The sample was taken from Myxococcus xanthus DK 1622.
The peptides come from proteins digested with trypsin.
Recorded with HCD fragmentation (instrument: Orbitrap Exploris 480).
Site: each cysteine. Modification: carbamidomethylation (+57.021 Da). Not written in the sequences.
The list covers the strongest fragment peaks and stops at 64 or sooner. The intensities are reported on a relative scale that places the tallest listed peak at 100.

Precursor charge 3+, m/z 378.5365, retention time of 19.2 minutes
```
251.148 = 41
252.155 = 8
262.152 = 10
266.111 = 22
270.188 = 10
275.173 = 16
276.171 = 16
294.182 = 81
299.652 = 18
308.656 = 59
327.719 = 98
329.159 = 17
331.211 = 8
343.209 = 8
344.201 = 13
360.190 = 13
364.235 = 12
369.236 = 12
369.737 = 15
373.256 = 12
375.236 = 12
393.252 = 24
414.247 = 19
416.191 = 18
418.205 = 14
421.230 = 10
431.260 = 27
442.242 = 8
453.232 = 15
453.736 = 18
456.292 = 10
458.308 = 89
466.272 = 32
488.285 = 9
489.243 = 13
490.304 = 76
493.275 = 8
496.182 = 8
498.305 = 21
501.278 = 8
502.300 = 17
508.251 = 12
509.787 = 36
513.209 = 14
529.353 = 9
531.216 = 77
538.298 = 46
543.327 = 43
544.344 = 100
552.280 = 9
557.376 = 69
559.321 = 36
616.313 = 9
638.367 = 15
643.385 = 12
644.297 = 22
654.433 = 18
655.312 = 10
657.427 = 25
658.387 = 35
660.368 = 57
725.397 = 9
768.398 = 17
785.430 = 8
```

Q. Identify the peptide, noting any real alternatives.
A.
- DSGRDIPVFK	0.99

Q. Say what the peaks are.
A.
* 266.11 = b5++
* 276.17 = y2-H2O
* 294.18 = y2
* 329.16 = internal GRD
* 393.25 = y3
* 416.19 = b4
* 442.24 = internal GRDI
* 466.27 = y8++
* 490.30 = y4
* 501.28 = y9-NH3++
* 509.79 = y9++
* 513.21 = b5-H2O
* 531.22 = b5
* 644.30 = b6

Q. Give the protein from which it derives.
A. Glycerol kinase (glpK, Q1CXI5), residues 401 to 410.

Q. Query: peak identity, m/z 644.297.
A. The peak at m/z 644.297 is b6: the first 6 residues (DSGRDI), charge 1+.